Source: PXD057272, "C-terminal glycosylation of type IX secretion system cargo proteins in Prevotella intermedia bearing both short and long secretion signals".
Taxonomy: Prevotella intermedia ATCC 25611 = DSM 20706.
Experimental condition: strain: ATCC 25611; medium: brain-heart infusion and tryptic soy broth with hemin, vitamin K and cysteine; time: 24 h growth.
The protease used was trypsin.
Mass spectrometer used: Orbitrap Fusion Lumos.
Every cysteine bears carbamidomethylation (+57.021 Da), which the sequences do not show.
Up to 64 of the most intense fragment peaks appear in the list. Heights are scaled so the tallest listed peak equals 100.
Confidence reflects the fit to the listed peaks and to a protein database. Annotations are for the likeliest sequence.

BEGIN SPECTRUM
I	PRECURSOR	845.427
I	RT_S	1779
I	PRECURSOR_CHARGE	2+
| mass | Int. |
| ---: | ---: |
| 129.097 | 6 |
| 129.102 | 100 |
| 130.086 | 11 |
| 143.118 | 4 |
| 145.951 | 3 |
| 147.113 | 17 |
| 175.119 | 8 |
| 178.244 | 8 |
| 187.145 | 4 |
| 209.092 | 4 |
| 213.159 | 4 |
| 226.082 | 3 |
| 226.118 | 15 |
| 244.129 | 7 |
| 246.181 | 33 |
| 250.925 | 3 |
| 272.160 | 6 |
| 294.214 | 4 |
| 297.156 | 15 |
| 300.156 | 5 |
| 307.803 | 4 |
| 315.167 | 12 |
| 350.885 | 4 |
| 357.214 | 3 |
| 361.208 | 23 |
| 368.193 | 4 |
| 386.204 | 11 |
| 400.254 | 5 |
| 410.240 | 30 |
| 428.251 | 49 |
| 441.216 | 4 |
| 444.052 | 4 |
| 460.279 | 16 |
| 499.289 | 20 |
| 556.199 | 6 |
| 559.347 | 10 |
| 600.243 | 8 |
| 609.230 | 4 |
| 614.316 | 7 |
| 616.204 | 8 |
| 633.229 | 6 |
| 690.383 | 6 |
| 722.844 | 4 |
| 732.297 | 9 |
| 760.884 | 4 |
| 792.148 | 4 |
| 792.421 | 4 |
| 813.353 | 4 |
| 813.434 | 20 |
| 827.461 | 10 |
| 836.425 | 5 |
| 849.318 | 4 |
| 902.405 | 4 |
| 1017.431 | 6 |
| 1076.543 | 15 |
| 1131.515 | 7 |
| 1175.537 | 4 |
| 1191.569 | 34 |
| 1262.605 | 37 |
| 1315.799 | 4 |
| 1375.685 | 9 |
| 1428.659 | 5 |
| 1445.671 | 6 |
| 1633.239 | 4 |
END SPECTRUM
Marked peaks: 129.10 [y1-H2O], 130.09 [y1-NH3], 147.11 [y1], 244.13 [DK internal], 246.18 [y2], 297.16 [b3-H2O], 300.16 [LAN(deam) internal], 315.17 [b3], 357.21 [DKL internal], 361.21 [y3], 400.25 [a4], 410.24 [b4-H2O], 428.25 [b4], 460.28 [y4], 499.29 [b5], 559.35 [y5], 614.32 [b6], 690.38 [y6], 722.84 [b14^2], 836.43 [prec-H2O^2], 1076.54 [y10], 1131.52 [b11], 1191.57 [y11], 1262.61 [y12], 1375.69 [y13]
Match: ADKLAN(deam)GSNQMVVDVK
P(correct): 99%
Chemical formula: C70H120N20O26S | Theoretical neutral mass: 1688.8403 Da | Backbone bonds with an ion: 10 of 15 | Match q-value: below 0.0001 | Observed mass: 1688.839 Da | Stretches of unproven order: A1-K3, G7-Q10